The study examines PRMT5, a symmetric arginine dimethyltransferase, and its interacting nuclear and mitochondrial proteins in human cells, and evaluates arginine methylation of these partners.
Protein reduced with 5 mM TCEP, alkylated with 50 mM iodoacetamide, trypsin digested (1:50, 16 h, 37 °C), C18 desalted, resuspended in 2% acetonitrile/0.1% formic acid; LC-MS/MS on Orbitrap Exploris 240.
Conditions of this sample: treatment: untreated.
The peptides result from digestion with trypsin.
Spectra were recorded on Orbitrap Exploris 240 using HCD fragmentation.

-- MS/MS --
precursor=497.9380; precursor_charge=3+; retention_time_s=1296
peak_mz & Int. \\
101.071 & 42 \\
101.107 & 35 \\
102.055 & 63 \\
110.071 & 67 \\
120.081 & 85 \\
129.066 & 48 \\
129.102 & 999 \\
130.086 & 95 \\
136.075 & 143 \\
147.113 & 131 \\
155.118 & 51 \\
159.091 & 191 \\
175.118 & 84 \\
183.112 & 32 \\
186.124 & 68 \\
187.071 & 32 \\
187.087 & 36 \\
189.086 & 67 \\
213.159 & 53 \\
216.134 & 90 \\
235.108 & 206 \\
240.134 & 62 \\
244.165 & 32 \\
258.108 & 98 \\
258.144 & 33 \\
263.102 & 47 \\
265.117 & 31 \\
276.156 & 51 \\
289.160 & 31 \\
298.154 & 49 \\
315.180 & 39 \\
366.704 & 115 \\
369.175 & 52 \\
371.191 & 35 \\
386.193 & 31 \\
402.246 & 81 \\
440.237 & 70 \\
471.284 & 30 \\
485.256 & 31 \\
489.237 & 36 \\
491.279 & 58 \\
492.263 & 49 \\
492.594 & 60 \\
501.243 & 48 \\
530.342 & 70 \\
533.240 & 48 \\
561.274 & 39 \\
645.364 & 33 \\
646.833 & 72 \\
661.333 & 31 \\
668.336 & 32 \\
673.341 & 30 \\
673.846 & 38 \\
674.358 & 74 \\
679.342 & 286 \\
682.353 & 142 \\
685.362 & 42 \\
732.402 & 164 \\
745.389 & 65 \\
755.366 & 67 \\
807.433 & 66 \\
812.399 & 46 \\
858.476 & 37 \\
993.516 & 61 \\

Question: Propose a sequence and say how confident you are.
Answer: KAGEIWKGMSKEK
Estimated probability: 0.99
Competing matches: none in contention

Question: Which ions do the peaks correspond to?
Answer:
- y(1), 147.113
- y(2), 276.156
- y(4), 491.279
- y(6), 679.342
- y(7), 807.433
- y(8), 993.516
- y(11)++, 646.833
- y(12)++, 682.353
- b(6), 685.362
- b(12)++, 673.341
- y(1)-H2O, 129.102
- y(1)-NH3, 130.086
- y(2)-H2O, 258.144
- y(6)-H2O, 661.333
- y(12)-NH3++, 673.846
- b(2)-NH3, 183.112
- b(3)-NH3, 240.134
- b(3)-H2O++, 120.081
- b(4)-NH3, 369.175
- b(6)-NH3, 668.336
- a(1), 101.107
- prec-NH3+++, 492.263
- int. AGE, 258.108
- int. AGEI, 371.191
- imm(E), 102.055
- imm(W), 159.091
- prec-NH3+++ isotope, 492.594

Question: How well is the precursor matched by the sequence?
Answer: The error is +0.4 ppm relative to the theoretical m/z of 497.9378.

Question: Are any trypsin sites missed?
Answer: 3 left uncut: after K1, K7 and K11.